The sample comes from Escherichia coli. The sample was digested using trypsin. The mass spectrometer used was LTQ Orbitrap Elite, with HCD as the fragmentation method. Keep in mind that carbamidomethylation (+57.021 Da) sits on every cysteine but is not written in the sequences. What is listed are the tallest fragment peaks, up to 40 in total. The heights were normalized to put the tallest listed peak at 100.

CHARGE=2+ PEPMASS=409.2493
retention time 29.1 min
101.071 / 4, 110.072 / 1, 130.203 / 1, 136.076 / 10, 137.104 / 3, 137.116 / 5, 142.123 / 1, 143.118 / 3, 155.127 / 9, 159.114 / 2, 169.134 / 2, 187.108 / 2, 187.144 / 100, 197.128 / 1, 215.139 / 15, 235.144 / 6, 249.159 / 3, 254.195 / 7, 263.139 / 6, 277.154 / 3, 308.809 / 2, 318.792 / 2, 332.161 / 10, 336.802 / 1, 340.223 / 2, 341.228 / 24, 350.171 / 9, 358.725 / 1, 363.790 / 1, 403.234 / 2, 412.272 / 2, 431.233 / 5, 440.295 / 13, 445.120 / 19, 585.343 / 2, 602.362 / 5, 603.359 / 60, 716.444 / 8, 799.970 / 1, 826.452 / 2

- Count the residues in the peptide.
  Its length is 7 residues.

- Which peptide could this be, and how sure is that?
  1) TLYVSVK[Label:13C(6)15N(2)]: confident

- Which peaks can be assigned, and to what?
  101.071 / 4 none, 110.072 / 1 none, 130.203 / 1 none, 136.076 / 10 Y immonium, 137.104 / 3 none, 137.116 / 5 y1-H2O, 142.123 / 1 none, 143.118 / 3 none, 155.127 / 9 y1, 159.114 / 2 VS-CO internal, 169.134 / 2 none, 187.108 / 2 VS internal, 187.144 / 100 a2, 197.128 / 1 b2-H2O, 215.139 / 15 b2, 235.144 / 6 YV-CO internal, 249.159 / 3 LY-CO internal, 254.195 / 7 y2, 263.139 / 6 YV internal, 277.154 / 3 LY internal, 308.809 / 2 none, 318.792 / 2 none, 332.161 / 10 YVS-H2O internal, 336.802 / 1 none, 340.223 / 2 none, 341.228 / 24 y3, 350.171 / 9 YVS internal, 358.725 / 1 y6++, 363.790 / 1 none, 403.234 / 2 none, 412.272 / 2 none, 431.233 / 5 none, 440.295 / 13 y4, 445.120 / 19 none, 585.343 / 2 y5-H2O, 602.362 / 5 none, 603.359 / 60 y5, 716.444 / 8 y6, 799.970 / 1 none, 826.452 / 2 none

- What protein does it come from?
  Uncharacterized protein YncE (yncE, Q8X9X2), residues 327 to 333.